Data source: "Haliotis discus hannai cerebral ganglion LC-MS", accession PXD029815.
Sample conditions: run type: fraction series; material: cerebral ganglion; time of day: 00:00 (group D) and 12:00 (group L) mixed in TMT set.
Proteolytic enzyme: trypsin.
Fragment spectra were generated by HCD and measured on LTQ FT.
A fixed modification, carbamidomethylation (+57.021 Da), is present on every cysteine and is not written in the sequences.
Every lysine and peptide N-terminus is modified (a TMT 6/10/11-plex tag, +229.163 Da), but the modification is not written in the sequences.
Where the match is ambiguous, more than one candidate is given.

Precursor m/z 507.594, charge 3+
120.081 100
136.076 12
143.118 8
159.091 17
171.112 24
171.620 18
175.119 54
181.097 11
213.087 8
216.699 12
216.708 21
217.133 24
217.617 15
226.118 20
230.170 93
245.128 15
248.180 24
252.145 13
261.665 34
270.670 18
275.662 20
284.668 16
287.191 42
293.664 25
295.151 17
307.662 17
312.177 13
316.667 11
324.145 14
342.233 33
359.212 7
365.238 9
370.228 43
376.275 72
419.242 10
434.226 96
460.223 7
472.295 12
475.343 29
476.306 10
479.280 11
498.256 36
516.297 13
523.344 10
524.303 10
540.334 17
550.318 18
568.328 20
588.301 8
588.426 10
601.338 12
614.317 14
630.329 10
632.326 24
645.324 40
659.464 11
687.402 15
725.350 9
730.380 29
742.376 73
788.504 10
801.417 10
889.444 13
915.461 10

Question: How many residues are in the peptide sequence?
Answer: Length: 10 residues.

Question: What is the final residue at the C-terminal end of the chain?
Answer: Arginine, symbol R.

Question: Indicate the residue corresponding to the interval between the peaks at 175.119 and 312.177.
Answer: The gap is 137.058, which matches histidine (H), residue mass 137.059.

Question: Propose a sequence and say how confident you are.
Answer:
  GM(+15.99)PTFPFWHR: 0.99

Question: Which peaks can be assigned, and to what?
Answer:
  120.081 imm. F
  434.226 b2
  230.170 whole tag
  742.376 y5
  175.119 y1
  370.228 b2-CH4SO
  287.191 b1
  645.324 y4
  498.256 y3
  632.326 b4
  568.328 b4-CH4SO
  295.151 y2-NH3
  159.091 imm. W
  614.317 b4-H2O
  889.444 y6
  312.177 y2
  725.350 y5-NH3

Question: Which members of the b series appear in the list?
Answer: b1, b2 and b4.